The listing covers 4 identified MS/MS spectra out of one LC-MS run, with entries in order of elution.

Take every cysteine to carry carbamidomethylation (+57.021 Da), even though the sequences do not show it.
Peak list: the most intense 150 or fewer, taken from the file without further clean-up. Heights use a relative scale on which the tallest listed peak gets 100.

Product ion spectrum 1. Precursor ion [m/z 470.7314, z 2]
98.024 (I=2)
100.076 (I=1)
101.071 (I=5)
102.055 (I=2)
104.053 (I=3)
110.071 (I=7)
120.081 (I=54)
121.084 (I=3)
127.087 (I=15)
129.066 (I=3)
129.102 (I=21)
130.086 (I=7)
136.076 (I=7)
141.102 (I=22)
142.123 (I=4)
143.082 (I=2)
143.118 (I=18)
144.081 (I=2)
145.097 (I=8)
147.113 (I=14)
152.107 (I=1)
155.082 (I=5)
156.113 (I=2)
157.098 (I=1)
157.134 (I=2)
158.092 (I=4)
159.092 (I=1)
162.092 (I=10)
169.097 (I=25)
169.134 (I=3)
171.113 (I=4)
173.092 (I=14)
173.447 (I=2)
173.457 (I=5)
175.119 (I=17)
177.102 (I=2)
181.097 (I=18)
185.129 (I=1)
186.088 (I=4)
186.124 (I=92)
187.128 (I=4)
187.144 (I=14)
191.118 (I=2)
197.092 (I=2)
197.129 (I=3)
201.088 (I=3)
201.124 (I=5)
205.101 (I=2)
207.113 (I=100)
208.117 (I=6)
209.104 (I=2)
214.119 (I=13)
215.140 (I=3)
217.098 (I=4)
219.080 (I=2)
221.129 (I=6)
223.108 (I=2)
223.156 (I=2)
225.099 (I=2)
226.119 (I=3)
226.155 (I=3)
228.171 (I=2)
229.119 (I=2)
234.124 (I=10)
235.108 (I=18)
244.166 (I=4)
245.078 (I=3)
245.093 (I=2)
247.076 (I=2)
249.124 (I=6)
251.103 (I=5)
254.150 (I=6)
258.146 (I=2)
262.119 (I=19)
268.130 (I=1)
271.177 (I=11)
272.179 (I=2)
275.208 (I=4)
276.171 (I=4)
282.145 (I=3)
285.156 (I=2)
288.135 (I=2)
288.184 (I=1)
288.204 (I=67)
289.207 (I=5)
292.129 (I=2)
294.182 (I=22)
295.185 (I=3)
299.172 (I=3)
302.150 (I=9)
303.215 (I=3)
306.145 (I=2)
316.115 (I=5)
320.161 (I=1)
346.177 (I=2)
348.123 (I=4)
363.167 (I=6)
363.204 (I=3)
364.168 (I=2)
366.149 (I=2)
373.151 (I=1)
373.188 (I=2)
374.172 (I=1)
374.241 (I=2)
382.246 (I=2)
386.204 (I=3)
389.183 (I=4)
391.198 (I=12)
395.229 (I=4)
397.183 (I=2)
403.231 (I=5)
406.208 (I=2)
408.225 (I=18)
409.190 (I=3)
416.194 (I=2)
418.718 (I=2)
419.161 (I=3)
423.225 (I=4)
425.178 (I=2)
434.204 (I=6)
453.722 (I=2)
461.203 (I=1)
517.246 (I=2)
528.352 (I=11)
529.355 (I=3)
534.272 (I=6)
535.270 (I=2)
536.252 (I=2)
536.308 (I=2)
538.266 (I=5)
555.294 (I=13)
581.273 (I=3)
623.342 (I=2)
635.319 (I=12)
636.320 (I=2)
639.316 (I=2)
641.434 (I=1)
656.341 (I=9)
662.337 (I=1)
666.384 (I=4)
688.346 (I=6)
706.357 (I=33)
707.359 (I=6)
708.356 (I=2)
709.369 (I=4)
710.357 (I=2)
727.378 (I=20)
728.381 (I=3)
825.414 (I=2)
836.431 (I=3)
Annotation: immonium M (104.053), immonium F (120.081), immonium F isotope (121.084), y1-NH3 (158.092), y1 (175.119), a2 (207.113), a2 isotope (208.117), b2-H2O (217.098), b2 (235.108), y2-NH3 (271.177), y2-NH3 isotope (272.179), b3-H2O (288.135), y2 (288.204), y2 isotope (289.207), internal FAT-H2O (302.150), b3 (306.145), internal FAT (320.161), internal TMD (348.123), y3-NH3 (386.204), b4-H2O (389.183), y3 (403.231), internal ATMD (419.161), y4-NH3 (517.246), y4 (534.272), y4 isotope (535.270), y5 (635.319), y5 isotope (636.320), y6-H2O (688.346), y6 (706.357), y6 isotope (707.359), y6 2nd isotope (708.356)
Likeliest peptide: SFATMDLR
Match confidence: 0.99
Apparently also in the isolation window: NVATFNFK, 2+, precursor 470.75. Ions: y1 (147.113), b2 (214.119), b3 (285.156), y2 (294.182), y3 (408.225), y4 (555.294), y5 (656.341), y6 (727.378)

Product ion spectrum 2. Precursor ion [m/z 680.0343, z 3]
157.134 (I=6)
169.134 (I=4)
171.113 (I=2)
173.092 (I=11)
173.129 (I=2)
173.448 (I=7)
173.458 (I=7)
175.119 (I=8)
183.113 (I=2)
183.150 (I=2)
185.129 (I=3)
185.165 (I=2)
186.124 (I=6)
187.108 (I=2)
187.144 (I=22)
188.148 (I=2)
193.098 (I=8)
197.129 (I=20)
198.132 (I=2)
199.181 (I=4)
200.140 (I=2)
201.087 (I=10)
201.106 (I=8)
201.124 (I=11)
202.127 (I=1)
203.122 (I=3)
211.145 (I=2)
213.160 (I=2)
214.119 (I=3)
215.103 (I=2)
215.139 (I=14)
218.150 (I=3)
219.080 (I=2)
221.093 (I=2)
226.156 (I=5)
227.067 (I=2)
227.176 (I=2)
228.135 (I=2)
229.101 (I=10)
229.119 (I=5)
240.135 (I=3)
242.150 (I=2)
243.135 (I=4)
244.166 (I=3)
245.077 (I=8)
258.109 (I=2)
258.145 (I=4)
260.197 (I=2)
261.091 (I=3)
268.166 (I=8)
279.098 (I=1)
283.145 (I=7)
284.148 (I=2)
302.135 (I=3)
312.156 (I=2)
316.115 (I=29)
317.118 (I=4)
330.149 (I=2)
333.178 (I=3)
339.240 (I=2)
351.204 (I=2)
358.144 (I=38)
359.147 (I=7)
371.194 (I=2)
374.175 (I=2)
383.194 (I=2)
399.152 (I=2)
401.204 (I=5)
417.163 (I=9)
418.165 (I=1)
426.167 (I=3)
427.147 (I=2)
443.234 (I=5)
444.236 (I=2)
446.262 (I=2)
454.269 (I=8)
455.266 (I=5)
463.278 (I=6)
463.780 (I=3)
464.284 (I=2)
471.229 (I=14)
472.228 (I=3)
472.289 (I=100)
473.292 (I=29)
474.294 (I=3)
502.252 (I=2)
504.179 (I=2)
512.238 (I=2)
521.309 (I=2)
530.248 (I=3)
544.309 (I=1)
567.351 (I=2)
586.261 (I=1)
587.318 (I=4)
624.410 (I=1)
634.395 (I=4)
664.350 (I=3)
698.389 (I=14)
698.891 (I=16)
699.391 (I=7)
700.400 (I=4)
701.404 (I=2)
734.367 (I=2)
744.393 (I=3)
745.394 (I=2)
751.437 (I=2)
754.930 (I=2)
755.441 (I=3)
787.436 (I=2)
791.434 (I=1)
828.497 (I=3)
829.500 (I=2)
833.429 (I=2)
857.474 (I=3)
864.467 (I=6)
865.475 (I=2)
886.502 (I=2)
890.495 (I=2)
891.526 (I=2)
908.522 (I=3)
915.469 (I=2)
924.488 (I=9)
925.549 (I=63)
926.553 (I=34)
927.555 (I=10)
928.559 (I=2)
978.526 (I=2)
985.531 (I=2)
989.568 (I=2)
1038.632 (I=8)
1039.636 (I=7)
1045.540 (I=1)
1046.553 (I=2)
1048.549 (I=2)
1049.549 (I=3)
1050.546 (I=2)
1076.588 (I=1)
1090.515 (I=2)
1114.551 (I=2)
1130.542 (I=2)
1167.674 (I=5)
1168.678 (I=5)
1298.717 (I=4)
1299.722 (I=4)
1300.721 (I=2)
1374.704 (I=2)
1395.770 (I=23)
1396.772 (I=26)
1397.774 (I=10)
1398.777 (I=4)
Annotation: internal TA (173.092), internal SI-CO (173.129), y1 (175.119), internal SI-H2O (183.113), internal IP-CO (183.150), a2 (187.144), a2 isotope (188.148), b2-H2O (197.129), b2-H2O isotope (198.132), internal AE (201.087), internal PM-CO (201.106), internal SI (201.124), internal SI isotope (202.127), internal IP (211.145), b2 (215.139), internal PK (226.156), internal ED-H2O (227.067), y4-NH3++ (228.135), internal PM (229.101), internal DI (229.119), internal EI (243.135), internal ED (245.077), internal ME (261.091), b3-H2O (268.166), internal TAE (302.135), internal AED (316.115), internal AED isotope (317.118), internal IPK (339.240), internal PME (358.144), internal PME isotope (359.147), internal MEI (374.175), internal TAED (417.163), internal TAED isotope (418.165), y8-H2O++ (454.269), y4-NH3 (455.266), y8++ (463.278), y8++ isotope (463.780), y8++ 2nd isotope (464.284), internal IPME (471.229), internal IPME isotope (472.228), y4 (472.289), y4 isotope (473.292), y4 2nd isotope (474.294), a5 (502.252), b5-H2O (512.238), b5 (530.248), y5 (587.318), y12++ (698.389), y12++ isotope (698.891), y12++ 2nd isotope (699.391), y13++ (754.930), y7 (828.497), y7 isotope (829.500), y8-NH3 (908.522), y8 (925.549), y8 isotope (926.553), y8 2nd isotope (927.555), y8 3rd isotope (928.559), y9 (1038.632), y9 isotope (1039.636), y10 (1167.674), y10 isotope (1168.678), y11 (1298.717), y11 isotope (1299.722), y11 2nd isotope (1300.721), y12 (1395.770), y12 isotope (1396.772), y12 2nd isotope (1397.774), y12 3rd isotope (1398.777)
Likeliest peptide: LTAEDIPMEIPKLDPSIR
Match confidence: 0.98

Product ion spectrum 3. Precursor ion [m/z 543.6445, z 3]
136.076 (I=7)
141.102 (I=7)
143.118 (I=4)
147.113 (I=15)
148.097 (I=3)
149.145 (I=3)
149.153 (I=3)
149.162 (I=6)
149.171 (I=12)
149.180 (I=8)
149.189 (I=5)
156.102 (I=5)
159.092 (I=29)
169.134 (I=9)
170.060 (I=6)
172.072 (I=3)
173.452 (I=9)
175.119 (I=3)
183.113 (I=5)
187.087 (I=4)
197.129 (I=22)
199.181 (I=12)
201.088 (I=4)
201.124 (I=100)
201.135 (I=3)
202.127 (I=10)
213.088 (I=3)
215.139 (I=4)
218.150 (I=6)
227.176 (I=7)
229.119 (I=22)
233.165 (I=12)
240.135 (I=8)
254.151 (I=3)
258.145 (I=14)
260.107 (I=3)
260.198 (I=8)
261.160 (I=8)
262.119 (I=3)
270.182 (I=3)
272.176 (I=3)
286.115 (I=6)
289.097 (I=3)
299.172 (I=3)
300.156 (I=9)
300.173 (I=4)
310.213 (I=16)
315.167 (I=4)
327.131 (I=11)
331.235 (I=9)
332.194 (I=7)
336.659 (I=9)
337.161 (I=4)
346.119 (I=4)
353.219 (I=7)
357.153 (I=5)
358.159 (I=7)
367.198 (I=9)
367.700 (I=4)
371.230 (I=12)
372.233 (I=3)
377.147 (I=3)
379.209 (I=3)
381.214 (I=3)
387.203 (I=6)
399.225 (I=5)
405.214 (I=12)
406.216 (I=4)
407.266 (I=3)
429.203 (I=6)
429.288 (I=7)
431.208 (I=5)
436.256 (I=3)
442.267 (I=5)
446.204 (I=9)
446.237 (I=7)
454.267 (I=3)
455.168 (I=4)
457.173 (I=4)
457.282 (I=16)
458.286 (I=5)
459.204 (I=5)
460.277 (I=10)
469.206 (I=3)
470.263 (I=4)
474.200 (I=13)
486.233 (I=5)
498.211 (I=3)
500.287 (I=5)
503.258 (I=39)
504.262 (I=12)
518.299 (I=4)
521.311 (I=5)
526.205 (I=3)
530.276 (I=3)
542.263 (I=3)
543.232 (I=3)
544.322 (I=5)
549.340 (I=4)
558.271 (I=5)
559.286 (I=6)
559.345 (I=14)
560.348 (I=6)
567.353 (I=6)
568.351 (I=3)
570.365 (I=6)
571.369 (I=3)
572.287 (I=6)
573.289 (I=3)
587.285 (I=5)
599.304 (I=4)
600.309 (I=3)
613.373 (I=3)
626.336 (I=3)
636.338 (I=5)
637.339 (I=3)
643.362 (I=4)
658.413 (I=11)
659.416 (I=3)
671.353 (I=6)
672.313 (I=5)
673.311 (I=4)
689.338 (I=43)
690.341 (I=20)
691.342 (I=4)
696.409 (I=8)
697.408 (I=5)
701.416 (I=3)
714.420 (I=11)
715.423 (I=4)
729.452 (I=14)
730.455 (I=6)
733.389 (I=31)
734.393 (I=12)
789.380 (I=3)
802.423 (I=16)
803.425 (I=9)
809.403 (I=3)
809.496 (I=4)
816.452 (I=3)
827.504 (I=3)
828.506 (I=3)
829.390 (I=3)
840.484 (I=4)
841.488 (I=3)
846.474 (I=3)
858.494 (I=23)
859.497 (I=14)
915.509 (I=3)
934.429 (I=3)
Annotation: y1 (147.113), immonium W (159.092), internal PV-CO (169.134), internal GN (172.072), internal PV (197.129), internal IL-CO (199.181), y2-NH3 (201.124), y2-NH3 isotope (202.127), y2 (218.150), internal IL (227.176), internal IF-CO (233.165), b2-H2O (240.135), b2 (258.145), internal IF (261.160), internal LW-CO (272.176), internal GNN (286.115), internal LW (300.173), internal PVI (310.213), y3-NH3 (315.167), y3 (332.194), y6-NH3++ (336.659), y6-NH3++ isotope (337.161), internal GNNA (357.153), b4-H2O (436.256), y4 (446.237), b4 (454.267), internal PVIF (457.282), internal PVIF isotope (458.286), y5-NH3 (486.233), y5 (503.258), y5 isotope (504.262), b5-H2O (549.340), b5 (567.353), b5 isotope (568.351), internal PVIFI (570.365), internal PVIFI isotope (571.369), y6-NH3 (672.313), y6-NH3 isotope (673.311), y6 (689.338), y6 isotope (690.341), y6 2nd isotope (691.342), b6-H2O (696.409), b6-H2O isotope (697.408), b6 (714.420), b6 isotope (715.423), y7 (802.423), y7 isotope (803.425), b7-H2O (809.496), b7 (827.504), b7 isotope (828.506), y8 (915.509)
Likeliest peptide: EKPVIFILWGNNAK
Match confidence: 0.99

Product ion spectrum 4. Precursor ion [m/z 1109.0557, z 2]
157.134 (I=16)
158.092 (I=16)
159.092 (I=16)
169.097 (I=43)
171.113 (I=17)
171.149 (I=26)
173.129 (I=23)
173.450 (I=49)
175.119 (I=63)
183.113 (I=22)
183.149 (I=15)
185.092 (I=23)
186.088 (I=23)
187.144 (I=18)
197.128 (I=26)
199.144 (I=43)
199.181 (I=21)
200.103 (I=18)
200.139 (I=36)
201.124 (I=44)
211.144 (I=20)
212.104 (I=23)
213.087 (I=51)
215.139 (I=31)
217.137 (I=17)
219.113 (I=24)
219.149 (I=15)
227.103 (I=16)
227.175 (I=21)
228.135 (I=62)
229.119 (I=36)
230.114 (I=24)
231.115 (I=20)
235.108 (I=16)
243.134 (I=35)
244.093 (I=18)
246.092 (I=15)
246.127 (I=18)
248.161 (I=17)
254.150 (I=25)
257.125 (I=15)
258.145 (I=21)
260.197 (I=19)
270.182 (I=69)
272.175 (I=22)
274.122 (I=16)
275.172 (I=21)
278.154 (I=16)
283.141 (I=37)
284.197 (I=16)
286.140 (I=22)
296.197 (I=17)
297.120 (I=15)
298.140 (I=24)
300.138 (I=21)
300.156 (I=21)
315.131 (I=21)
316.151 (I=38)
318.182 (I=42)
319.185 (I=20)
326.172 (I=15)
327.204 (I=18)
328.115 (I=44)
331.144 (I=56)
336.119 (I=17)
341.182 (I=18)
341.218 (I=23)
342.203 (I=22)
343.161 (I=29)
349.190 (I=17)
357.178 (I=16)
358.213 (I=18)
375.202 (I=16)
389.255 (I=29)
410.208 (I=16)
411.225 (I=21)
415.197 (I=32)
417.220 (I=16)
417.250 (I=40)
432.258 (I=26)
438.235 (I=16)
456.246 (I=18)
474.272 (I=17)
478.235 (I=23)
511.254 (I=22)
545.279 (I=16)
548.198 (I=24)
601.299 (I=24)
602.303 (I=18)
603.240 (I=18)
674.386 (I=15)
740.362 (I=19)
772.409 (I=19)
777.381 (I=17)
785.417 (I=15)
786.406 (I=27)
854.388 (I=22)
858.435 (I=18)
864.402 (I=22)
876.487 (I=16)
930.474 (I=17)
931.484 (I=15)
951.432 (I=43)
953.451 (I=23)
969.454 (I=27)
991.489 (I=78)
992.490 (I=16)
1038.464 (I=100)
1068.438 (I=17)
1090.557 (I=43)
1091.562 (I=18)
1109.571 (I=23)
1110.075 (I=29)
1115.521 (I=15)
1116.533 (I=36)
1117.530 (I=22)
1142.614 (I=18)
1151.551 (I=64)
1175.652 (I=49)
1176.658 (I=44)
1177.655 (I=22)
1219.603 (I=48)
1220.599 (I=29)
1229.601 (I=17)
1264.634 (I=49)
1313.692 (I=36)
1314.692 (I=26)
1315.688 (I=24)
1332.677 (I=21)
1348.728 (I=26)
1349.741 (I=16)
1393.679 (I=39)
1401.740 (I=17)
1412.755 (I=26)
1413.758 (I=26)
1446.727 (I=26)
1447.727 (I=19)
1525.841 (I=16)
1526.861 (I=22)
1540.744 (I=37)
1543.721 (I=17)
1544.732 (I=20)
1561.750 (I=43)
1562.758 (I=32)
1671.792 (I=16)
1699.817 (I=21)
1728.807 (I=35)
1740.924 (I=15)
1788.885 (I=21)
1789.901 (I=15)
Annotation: y1-NH3 (158.092), y1 (175.119), b3-H2O (298.140), b3 (316.151), y3-NH3 (358.213), b4-H2O (411.225), y4 (432.258), y11-H2O++ (601.299), y6 (674.386), y7-H2O (785.417), y7-NH3 (786.406), y9 (991.489), y9 isotope (992.490), y10 (1090.557), y10 isotope (1091.562), y11 (1219.603), y11 isotope (1220.599), y12 (1332.677), y13 (1446.727), y13 isotope (1447.727), b14 (1543.721), y14-NH3 (1544.732), y14 (1561.750), y14 isotope (1562.758), y16 (1788.885), y16 isotope (1789.901)
Likeliest peptide: SDILNIDNLEVGMELEGTVR
Match confidence: 0.98

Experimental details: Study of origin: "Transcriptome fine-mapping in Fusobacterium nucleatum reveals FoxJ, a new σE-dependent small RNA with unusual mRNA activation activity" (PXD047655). Material from Fusobacterium nucleatum subsp. nucleatum ATCC 23726 was analysed. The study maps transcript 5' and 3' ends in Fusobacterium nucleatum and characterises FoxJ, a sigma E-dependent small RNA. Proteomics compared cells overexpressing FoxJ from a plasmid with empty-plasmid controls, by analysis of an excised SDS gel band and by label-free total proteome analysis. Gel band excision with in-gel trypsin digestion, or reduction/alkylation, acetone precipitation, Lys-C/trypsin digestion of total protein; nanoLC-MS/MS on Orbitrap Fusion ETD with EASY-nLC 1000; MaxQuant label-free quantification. Sample details: strain: ATCC 23726; material: cells; genome: NZ_CP028109.1. Enzyme: trypsin. Fragmentation by HCD; spectra measured on Orbitrap Fusion.